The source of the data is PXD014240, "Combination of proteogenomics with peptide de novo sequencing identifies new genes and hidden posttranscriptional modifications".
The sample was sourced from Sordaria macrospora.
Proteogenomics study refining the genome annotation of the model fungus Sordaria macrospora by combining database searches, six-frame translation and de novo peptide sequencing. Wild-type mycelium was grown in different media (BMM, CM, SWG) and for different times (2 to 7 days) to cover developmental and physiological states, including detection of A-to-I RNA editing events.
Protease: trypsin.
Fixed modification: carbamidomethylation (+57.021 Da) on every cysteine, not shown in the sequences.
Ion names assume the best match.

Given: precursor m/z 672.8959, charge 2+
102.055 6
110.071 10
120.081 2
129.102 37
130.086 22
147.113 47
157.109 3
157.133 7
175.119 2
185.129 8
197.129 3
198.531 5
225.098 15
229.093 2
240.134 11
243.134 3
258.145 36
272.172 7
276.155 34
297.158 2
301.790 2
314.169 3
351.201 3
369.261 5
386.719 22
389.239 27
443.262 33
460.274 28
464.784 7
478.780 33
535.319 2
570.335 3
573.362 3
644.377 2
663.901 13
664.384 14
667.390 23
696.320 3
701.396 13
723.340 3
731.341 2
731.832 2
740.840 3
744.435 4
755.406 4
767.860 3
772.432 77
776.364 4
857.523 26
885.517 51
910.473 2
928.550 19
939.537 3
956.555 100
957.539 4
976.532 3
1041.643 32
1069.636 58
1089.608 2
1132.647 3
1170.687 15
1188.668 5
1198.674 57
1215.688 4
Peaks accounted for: y1+ +K 147.113; y2+ +E 276.155; y3+ +L 389.239; y4+ +A 460.274; y5+ +I 573.362; y10+ 976.532; y11+ +I 1089.608; b3+ +RVI 369.261; b6+ +SST 644.377; b7+ +G 701.396; b7++ 351.201; b8+ +A 772.432; b8++ 386.719; b9+ +I 885.517; b9++ 443.262; b10+ +A 956.555; b10++ 478.780; b11+ +L 1069.636; b11++ 535.319; b12+ +E 1198.674; y1-H2O+ 129.102; y1-NH3+ 130.086; y2-H2O+ 258.145; y12-H2O+ 1170.687; b8-NH3+ 755.406; b10-NH3+ 939.537; a8+ 744.435; a9+ 857.523; a11+ 1041.643; precursor-NH3++ 664.384; AI-CO internal 157.133; AI internal 185.129; LE internal 243.134; ALE internal 314.169; imm. E 102.055
Proposed sequence: RVISSTGAIALEK [very high]
PTMs: none | Calculated mass: 1343.7773 Da | Mass error: -0.0 ppm | Bond coverage: 9 of 12 | Neutral mass: 1343.777 Da | Order taken from the database: R1-V2, S4-T6